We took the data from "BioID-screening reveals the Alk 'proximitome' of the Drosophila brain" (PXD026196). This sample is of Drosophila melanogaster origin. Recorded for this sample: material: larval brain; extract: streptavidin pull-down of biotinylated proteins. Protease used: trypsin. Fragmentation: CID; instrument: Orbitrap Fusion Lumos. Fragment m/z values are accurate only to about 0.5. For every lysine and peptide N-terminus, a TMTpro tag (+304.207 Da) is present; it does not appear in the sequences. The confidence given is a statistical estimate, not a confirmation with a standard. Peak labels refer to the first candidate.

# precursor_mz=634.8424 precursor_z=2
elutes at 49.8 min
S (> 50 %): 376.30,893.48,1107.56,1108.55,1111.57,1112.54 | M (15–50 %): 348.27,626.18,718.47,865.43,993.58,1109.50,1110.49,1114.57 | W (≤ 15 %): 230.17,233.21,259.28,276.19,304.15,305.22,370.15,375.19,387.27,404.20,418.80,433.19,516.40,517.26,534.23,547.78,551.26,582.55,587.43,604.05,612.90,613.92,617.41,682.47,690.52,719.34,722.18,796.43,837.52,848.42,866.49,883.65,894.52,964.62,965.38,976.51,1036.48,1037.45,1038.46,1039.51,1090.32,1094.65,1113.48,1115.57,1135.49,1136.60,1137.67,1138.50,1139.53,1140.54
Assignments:
276.19  y_2
404.20  y_3
551.26  y_4
796.43  y_6
893.48  y_7
376.30  b_1
587.43  b_3
718.47  b_4
865.43  b_5
993.58  b_6
1094.65  b_7
259.28  y_2-NH3
387.27  y_3-NH3
534.23  y_4-NH3
848.42  b_5-NH3
976.51  b_6-NH3
348.27  a_1
837.52  a_5
626.18  precursor-H2O²⁺
719.34  b_4 iso1
866.49  b_5 iso1
894.52  y_7 iso1
Ranking:
* APNMFQTR (0.99)
Modifications: only the fixed ones | Monoisotopic mass: 1267.6668 Da | Mass error: +2.7 ppm | Share of listed intensity explained: 40% | Bonds covered: 7 of 7 | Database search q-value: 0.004 | Protein match: Small ribosomal subunit protein eS1 (RpS3A, P55830) | Position in protein: 35-42 | Protein's organism: Drosophila melanogaster | Observed mass: 1267.670 Da